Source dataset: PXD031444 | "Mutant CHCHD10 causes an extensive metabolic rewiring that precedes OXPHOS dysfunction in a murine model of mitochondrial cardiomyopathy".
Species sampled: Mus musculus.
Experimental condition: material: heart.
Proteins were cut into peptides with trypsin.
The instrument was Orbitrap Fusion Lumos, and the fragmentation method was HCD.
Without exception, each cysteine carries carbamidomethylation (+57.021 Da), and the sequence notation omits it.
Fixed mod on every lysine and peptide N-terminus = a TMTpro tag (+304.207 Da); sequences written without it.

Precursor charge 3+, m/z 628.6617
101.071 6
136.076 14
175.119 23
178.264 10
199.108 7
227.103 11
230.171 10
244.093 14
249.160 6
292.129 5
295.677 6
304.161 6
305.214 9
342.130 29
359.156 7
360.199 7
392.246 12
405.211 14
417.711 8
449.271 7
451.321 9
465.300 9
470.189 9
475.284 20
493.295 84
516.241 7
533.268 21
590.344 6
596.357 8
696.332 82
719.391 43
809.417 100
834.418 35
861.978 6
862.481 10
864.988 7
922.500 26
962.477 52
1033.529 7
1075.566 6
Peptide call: STPEDQILYQTER
Confidence: confident
Next best: none
Formula: C75[13C]7H131N19[15N]2O29
Theoretical neutral mass: 1882.9597 Da
Taxon: Mus musculus
Measured neutral mass: 1882.963 Da
Annotation: 809.417 [y6+], 493.295 [b2+], 696.332 [y5+], 962.477 [b6+], 719.391 [b4+], 834.418 [b5+], 342.130 [int(PED)], 922.500 [y7+], 175.119 [y1+], 533.268 [y4+], 475.284 [b2-H2O+], 244.093 [int(DQ)], 405.211 [y3+], 136.076 [Imm-Y], 392.246 [b1+], 227.103 [int(PE)], 465.300 [a2+], 470.189 [int(PEDQ)], 305.214 [cleaved tag], 516.241 [y4-NH3+], 359.156 [int(QTE)], 199.108 [int(TP)], 1033.529 [y8-NH3+], 101.071 [Imm-Q], 1075.566 [b7+], 304.161 [y2+], 590.344 [b3+], 292.129 [int(YQ)]